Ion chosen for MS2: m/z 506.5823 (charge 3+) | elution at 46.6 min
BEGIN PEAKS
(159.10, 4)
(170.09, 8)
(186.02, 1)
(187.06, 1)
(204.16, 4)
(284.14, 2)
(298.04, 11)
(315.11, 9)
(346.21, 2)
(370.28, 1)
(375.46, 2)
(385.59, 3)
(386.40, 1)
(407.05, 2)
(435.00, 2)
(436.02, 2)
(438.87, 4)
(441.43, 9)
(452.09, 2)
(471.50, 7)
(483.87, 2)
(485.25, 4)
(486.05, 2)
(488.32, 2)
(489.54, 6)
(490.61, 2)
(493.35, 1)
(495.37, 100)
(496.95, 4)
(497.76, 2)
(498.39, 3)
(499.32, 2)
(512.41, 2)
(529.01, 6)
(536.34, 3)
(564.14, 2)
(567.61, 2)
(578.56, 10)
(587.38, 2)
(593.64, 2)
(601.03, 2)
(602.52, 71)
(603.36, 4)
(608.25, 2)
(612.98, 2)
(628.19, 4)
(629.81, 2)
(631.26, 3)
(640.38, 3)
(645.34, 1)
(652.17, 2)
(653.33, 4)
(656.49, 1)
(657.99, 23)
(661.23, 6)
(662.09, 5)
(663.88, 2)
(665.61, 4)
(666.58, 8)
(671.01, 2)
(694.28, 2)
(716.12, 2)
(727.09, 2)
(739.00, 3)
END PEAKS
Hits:
1. WQFDAMVQHLSR: 0.99
Molecular formula: C68H100N20O18S | Error: +0.4 ppm | Source protein: DRBM domain-containing protein (Tb03.28C22.80, Q57WD9) | Location: 504-515 | Protein's organism: Trypanosoma brucei | Measured neutral mass: 1516.725 Da
Assigned peaks:
| m/z | ion |
|---|---|
| 298.04 | b2-17 |
| 315.11 | b2 |
| 471.50 | y8^2 |
| 529.01 | y9^2 |
| 602.52 | y10^2 |
| 631.26 | b5-17 |
| 640.38 | y5 |
| 666.58 | y11^2 |

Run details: Derived from Trypanosoma brucei brucei TREU927. Experimental condition: strain: TREU927; material: affinity-purified mitoribosomal small subunit assembly intermediate. Digest: trypsin. Instrument for these spectra: LTQ Orbitrap Elite. Fragments were measured at unit resolution, so match them within 0.5 m/z.